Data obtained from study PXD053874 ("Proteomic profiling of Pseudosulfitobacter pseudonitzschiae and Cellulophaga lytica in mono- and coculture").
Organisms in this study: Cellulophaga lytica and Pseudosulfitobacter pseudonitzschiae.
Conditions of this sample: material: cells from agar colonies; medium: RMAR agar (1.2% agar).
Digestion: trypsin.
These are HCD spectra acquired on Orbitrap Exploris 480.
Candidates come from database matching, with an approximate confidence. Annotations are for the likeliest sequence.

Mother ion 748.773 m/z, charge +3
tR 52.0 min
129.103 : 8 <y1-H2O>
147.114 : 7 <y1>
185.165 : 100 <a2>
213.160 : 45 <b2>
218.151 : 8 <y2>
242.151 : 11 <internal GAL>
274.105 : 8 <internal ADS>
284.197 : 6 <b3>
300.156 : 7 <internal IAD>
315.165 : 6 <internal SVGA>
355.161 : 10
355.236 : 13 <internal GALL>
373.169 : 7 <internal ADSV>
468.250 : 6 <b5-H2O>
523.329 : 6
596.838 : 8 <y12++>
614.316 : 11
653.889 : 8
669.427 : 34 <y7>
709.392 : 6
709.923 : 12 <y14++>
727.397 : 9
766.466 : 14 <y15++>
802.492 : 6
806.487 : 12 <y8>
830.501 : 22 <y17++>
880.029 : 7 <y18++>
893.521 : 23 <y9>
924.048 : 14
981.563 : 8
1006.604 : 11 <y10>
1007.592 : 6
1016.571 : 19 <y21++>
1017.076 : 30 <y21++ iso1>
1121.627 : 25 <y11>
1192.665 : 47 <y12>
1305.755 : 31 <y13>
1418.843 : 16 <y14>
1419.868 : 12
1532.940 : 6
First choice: VIADSVGALLLADISHPAGLIAK (prob. 0.99)
Mods: none
Formula: C102H174N26O30
Bonds covered: 15 of 22
From protein: Serine hydroxymethyltransferase (glyA, F0R9X8)
Protein positions: 181-203
Order not shown by the fragments: V1-I2, D4-S5, G7-A8, P17-I21